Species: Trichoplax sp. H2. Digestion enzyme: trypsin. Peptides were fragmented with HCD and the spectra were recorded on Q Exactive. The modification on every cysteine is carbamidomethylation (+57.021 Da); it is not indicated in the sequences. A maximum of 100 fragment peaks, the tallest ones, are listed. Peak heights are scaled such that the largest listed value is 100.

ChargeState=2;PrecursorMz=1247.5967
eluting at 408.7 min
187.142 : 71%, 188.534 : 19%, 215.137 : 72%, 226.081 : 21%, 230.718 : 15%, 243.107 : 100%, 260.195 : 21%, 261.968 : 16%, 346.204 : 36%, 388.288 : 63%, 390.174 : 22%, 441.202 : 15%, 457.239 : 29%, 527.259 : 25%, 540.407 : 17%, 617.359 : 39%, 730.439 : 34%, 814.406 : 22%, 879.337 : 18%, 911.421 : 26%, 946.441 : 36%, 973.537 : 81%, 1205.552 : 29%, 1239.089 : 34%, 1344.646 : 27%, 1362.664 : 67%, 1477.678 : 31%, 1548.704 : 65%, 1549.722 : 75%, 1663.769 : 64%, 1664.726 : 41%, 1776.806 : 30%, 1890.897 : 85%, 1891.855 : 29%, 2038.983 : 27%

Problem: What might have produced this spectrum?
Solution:
- TLNQFNLDADEMEGWLNDKLK, 0.99

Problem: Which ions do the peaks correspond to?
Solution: 260.20 -> y2 | 388.29 -> y3 | 617.36 -> y5 | 730.44 -> y6 | 973.54 -> y8 | 1362.66 -> y11 | 1477.68 -> y12 | 1548.70 -> y13 | 1663.77 -> y14 | 1776.81 -> y15 | 1890.90 -> y16 | 215.14 -> b2 | 457.24 -> b4 | 946.44 -> b8 | 1344.65 -> y11-H2O | 814.41 -> b7-NH3 | 187.14 -> a2 | 1239.09 -> p-NH3++ | 243.11 -> internal NQ | 390.17 -> internal NQF